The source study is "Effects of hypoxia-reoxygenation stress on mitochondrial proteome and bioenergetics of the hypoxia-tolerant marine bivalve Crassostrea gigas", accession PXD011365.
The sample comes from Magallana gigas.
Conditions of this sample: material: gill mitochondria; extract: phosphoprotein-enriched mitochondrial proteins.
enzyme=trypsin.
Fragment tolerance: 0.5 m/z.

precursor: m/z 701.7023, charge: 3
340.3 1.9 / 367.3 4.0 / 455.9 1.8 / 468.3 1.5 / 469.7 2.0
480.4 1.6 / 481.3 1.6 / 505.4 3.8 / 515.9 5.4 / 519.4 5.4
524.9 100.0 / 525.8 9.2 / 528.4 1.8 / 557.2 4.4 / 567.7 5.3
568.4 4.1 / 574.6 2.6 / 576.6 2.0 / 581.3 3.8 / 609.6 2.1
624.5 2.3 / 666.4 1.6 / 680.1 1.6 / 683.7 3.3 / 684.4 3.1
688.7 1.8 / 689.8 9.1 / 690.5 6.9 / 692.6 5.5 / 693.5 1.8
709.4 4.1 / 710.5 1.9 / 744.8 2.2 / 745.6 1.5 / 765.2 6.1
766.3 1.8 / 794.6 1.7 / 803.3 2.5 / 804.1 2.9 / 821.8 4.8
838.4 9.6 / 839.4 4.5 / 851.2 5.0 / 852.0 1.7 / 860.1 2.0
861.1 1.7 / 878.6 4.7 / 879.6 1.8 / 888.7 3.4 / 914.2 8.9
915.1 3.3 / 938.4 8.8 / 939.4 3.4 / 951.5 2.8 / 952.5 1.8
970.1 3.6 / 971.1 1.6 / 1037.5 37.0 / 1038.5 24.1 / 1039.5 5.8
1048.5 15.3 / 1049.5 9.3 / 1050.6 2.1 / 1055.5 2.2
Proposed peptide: EFANIHPFVPLEQTLGYK (0.99)
Modified residues: none | Molecular formula: C100H147N23O27 | Matched intensity: 65% | Bonds covered: 10 of 17 | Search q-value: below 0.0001 | Neutral mass: 2102.085 Da
Fragment matches:
y9^2: 524.9
b9-H2O: 1037.5
b9-H2O+i: 1038.5
y9: 1048.5
y7: 838.4
y9+i: 1049.5
y16^2: 914.2
b8-H2O: 938.4
y13^2: 765.2
y15^2: 878.6
y7+i: 839.4
b5-H2O: 557.2
y6: 709.4
y3: 367.3
y5: 581.3
y8: 951.5
y10^2: 574.6
b9: 1055.5
y6+i: 710.5
y8+i: 952.5